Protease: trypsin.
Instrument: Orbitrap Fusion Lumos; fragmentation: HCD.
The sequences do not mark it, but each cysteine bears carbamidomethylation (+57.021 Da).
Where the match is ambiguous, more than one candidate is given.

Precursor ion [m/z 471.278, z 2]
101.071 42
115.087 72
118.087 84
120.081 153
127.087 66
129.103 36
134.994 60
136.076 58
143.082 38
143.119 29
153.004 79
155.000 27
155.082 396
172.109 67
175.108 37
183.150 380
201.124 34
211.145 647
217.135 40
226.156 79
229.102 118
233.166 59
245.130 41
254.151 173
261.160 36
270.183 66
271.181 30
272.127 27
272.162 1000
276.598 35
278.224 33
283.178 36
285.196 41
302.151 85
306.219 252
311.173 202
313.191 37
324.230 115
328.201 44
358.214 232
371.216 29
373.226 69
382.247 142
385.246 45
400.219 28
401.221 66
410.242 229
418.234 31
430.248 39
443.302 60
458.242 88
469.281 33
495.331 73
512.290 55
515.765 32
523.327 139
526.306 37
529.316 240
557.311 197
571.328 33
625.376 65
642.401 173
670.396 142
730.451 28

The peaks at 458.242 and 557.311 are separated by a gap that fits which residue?
Taking the difference yields 99.069, in agreement with valine (V), residue mass 99.068.

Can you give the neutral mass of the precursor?
A neutral mass of 940.541 Da follows from (m/z − 1.00728) × 2.

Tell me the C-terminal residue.
The residue is valine (V).

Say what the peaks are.
272.16: y3
529.32: a6
410.24: int PGVGV
311.17: int PGVG
557.31: b6
642.40: a7
254.15: y3-H2O
120.08: immonium F
670.40: b7
523.33: int PGVGVL
458.24: b5
302.15: b3
118.09: y1
373.23: a4
401.22: b4
270.18: int GVL
385.25: y4
245.13: b2
217.14: a2
430.25: a5
175.11: y2
313.19: int GVGV

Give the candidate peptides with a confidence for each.
  FPGVGVLPGV - 99%